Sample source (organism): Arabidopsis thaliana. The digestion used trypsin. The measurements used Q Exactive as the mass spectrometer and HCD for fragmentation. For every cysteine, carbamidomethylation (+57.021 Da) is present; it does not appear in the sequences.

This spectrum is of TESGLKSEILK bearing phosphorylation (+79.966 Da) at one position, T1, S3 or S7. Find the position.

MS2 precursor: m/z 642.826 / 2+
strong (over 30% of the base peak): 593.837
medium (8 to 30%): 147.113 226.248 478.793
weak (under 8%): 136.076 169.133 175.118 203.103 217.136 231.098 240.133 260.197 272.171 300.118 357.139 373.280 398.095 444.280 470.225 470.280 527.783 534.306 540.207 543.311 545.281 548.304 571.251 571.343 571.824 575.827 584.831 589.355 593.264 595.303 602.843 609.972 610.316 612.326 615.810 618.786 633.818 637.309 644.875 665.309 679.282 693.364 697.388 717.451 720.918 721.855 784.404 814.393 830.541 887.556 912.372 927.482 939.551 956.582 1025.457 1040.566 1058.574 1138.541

On the basis of b2 at 231.098 and y9^2 at 527.783, the site that fits is S3, not T1. There is a fit between y5 at 589.355, y6 at 717.451 and y8 at 887.556 and S3, and none between y5 at 589.355, y6 at 717.451 and y8 at 887.556 and S7. The peptide is TES[Phospho]GLKSEILK; the site is S3.

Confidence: 0.99
Labelled peaks: 147.113 (y1) | 203.103 (a2) | 231.098 (b2) | 260.197 (y2) | 300.118 (b3-98) | 357.139 (b4-98) | 373.280 (y3) | 398.095 (b3) | 444.280 (y8^2) | 470.225 (b5-98) | 478.793 (y9-98^2) | 527.783 (y9^2) | 543.311 (y10-98^2) | 571.343 (y5-18) | 589.355 (y5) | 593.837 (prec-98^2) | 633.818 (prec-18^2) | 717.451 (y6) | 814.393 (b8-98) | 830.541 (y7) | 887.556 (y8) | 912.372 (b8) | 927.482 (b9-98) | 956.582 (y9-98) | 1025.457 (b9) | 1040.566 (b10-98) | 1138.541 (b10)